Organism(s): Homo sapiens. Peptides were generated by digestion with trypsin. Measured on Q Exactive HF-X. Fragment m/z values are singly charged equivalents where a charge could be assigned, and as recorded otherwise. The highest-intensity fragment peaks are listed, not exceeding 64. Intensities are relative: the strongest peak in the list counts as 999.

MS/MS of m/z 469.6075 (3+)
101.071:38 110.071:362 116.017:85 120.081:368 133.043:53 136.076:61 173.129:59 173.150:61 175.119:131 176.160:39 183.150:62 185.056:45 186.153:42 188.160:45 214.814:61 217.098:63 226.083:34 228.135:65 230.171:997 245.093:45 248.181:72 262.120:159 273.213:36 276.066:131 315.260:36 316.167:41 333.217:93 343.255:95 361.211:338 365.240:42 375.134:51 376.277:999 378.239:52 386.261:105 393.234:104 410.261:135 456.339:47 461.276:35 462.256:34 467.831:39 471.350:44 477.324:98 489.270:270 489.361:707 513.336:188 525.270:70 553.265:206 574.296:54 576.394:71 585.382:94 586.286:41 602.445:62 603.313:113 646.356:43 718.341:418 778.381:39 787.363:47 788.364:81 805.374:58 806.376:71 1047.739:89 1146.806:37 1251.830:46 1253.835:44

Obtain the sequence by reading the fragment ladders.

Charge 3+ and m/z 469.6075 put the neutral mass of the precursor at 1405.801 Da.

Here is the y series, read from the C-terminus and starting from water plus a proton (19.018):
y1 376.277: +357.259 = K(+229.16)
y2 489.361: +113.084 = L/I
y3 602.445: +113.084 = L/I
Remaining mass between the last y ion and MH+: 804.36 = a stretch of undetermined residues

b fragments, read from the N-terminus, starting with one proton (1.007):
b1 361.211: +360.204 = M with the terminal +229.16
b2 489.270: +128.059 = Q
b3 603.313: +114.043 = N
b4 718.341: +115.028 = D
b5 805.374: +87.033 = S
End of the b ladder to MH+ - H2O: 583.42 = a stretch of undetermined residues

Peptide matched to the spectrum: (+229.16)-MQNDSILK(+229.16), computed mass 1405.800 Da. The ladders do not distinguish L from I.

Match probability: 99%
Peak identities: imm(Q) = 101.071; cleaved tag = 230.171; a1 = 333.217; b1 = 361.211; y1 = 376.277; a2 = 461.276; y2-H2O = 471.350; b2 = 489.270; y2 = 489.361; b3-NH3 = 586.286; y3 = 602.445; b3 = 603.313; b4 = 718.341; b5-H2O = 787.363; b5 = 805.374